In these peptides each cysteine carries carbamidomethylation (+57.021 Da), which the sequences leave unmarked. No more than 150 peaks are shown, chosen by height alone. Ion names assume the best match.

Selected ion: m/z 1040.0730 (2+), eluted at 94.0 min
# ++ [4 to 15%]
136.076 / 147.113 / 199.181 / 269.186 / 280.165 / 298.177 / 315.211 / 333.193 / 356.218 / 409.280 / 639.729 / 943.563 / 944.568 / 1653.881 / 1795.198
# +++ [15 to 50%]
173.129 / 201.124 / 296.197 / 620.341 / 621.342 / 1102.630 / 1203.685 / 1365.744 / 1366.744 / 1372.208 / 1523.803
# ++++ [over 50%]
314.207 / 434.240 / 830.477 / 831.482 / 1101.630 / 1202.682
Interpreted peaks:
mz,ion
136.076,immonium Y
147.113,y1+
173.129,a2+
201.124,b2+
280.165,internal PIS-H2O
296.197,b3-H2O+
298.177,internal PIS
314.207,b3+
315.211,b3+ iso1
333.193,y2+
356.218,internal ILE
409.280,b4-H2O+
434.240,y3+
620.341,y5+
621.342,y5+ iso1
830.477,y7+
831.482,y7+ iso1
943.563,y8+
944.568,y8+ iso1
1101.630,y10+
1102.630,y10+ iso1
1202.682,y11+
1203.685,y11+ iso1
1365.744,y12+
1523.803,y14+
Proposed sequence: SIILEGTYTGTLPISVTWK
Confidence: firm, 99%
Calculated mass: 2078.1300 Da
Cleavages seen: 12 of 18
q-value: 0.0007
Taxon: Mus musculus
Precursor neutral mass: 2078.131 Da
Residues whose order the peaks leave open: S1-I2, L4-E5, G6-T7, G10-T11, P13-I14, S15-V16

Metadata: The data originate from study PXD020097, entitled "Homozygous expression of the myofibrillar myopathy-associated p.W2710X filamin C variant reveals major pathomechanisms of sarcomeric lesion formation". The sample comes from Mus musculus. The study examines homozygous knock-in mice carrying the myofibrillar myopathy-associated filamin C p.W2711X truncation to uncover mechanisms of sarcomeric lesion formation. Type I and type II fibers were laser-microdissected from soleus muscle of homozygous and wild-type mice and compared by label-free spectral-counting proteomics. The sample: material: soleus muscle fiber sarcoplasm, laser-microdissected; extract: tryptic digest. Digestion enzyme: trypsin. Which instrument? Q Exactive.